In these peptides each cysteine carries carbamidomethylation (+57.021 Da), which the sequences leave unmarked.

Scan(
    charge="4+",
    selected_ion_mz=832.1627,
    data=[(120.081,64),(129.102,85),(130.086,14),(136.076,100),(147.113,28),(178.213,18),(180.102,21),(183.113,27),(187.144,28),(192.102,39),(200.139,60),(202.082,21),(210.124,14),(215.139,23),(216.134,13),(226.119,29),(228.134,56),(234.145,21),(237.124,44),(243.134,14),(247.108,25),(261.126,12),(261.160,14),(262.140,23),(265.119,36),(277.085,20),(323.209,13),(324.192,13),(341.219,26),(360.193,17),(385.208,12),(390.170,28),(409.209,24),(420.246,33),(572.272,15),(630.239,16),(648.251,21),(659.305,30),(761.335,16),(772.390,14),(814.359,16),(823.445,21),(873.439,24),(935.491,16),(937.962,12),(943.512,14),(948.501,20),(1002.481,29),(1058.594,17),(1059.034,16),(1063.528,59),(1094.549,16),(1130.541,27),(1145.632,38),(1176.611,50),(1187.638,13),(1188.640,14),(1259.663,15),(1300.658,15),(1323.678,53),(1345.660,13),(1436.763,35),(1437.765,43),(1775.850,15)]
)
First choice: YTIM(ox)ELEELANKVLN(deam)SDSKQETLSYFDK [moderate]; alternatively YTIM(ox)ELEELANKVLNSDSKQETLSYFDK as its M+1 isotope [very low]
The extra dalton could be deamidation or an isotope peak.
Marked peaks (first sequence):
136.076 immonium Y
129.102 y1-H2O
120.081 immonium F
237.124 a2
265.119 b2
659.305 y5
1002.481 y8
390.170 internal IM(ox)E
147.113 y1
1130.541 y9
247.108 b2-H2O
873.439 y7
409.209 y3
262.140 y2
360.193 b3-H2O
1094.549 y19^2+
1059.034 y18^2+
1775.850 y15
572.272 y4
130.086 y1-NH3
772.390 y6
1345.660 y11
937.962 y16^2+

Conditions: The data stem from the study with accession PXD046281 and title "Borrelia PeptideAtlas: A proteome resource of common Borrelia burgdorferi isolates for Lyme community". The sample comes from Borreliella burgdorferi. Recorded for this sample: run type: fraction series; strain: B31-5A4; extract: total proteome, high pH reversed-phase fractionation; fraction: fraction 8.